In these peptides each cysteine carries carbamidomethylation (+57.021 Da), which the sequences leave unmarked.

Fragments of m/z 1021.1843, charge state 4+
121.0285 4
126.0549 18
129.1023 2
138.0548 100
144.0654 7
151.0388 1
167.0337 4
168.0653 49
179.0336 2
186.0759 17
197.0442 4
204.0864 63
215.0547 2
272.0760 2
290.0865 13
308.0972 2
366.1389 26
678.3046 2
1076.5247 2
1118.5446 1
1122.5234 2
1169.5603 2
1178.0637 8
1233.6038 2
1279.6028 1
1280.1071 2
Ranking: none found
Observed mass: 4080.708 Da

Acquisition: Organism: Mus musculus. Protein cleavage by trypsin. The instrument used was Q Exactive.